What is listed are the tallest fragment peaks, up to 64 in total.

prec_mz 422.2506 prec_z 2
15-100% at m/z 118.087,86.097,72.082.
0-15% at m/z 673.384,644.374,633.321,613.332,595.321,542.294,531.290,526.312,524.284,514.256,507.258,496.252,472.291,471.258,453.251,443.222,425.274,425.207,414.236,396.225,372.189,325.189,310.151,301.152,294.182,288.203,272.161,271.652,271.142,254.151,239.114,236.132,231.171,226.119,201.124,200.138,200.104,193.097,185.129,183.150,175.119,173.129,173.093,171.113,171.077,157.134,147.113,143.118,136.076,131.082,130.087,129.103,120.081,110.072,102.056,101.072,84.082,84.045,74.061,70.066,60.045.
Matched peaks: 72.082 (immonium V), 74.061 (immonium T), 84.045 (immonium Q-NH3), 86.097 (immonium L/I), 101.072 (immonium Q), 118.087 (y1+), 143.118 (a2+), 157.134 (int. AL-CO), 171.113 (b2+), 173.093 (int. AT), 185.129 (int. AL), 200.104 (int. AQ), 231.171 (y2+), 254.151 (b3-H2O+), 271.142 (int. AQA), 272.161 (b3+), 301.152 (int. TAQ), 325.189 (b4-H2O+), 372.189 (int. ATAQ), 453.251 (b5-H2O+), 471.258 (b5+), 524.284 (b6-H2O+), 542.294 (b6+), 595.321 (b7-H2O+), 613.332 (b7+), 673.384 (y7+)
Possible identities: {"VATAQAALV": "99%"}
Formula: C37H66N10O12
Theoretical neutral mass: 842.4862 Da
Explained intensity: 62%
Termini: one end was not made by the enzyme

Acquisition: Sample species: Ursus arctos arctos. Sample conditions: material: blood plasma (EDTA); extract: 50K MWCO filter permeate. Proteolysis: trypsin. The instrument was Q Exactive HF, and the fragmentation method was HCD.